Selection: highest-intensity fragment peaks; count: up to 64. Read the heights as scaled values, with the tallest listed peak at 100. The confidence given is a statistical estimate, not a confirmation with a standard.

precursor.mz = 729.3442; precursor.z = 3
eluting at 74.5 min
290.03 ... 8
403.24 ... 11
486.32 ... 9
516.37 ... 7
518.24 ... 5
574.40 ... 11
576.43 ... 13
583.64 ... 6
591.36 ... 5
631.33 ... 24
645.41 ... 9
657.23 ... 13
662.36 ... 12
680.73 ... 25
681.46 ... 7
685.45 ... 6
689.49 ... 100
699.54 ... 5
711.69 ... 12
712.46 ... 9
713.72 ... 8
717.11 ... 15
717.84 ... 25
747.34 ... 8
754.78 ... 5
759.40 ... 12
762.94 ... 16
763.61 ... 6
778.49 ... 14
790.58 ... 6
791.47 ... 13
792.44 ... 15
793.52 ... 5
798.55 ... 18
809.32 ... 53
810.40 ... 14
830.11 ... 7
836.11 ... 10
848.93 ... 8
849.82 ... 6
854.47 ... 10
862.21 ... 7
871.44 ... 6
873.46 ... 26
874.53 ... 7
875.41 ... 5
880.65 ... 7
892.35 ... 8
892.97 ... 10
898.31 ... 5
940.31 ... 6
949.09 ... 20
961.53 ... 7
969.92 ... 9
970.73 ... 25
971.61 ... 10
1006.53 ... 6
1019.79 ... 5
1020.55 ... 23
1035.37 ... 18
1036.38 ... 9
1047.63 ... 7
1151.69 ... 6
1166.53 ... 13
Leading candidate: QIEGYAFPEMFNQDLLDR (prob. 99%)
Mods: none; Intensity explained: 62%; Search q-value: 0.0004
Peak identities:
290.03,y(2)
403.24,y(3)
516.37,y(4)
518.24,b(9) 2+
576.43,y(9) 2+
591.36,b(5)
631.33,y(5)
657.23,b(11) 2+
662.36,b(6)
689.49,y(11) 2+
759.40,y(6)
762.94,y(12) 2+
778.49,b(13) 2+
791.47,b(7)-H2O
792.44,b(7)-NH3
793.52,b(7)-NH3 isotope
798.55,y(13) 2+
809.32,b(7)
810.40,b(7) isotope
836.11,b(14) 2+
873.46,y(7)
874.53,y(7) isotope
892.35,b(15) 2+
949.09,b(16) 2+
1006.53,b(17) 2+
1020.55,y(8)
1035.37,b(9)
1036.38,b(9) isotope
1151.69,y(9)
1166.53,b(10)

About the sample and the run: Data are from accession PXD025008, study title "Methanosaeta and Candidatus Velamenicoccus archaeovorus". Recorded for this sample: run type: fraction series; organism: Methanosaeta and Candidatus Velamenicoccus archaeovorus (enrichment culture); material: cells; medium: methanogenic medium with limonene as carbon source; fraction: gel slice 10. Digest: trypsin. For these measurements the instrument was LTQ Orbitrap Velos and fragmentation was done by CID. Fragment masses are of low resolution, good to about 0.5 m/z.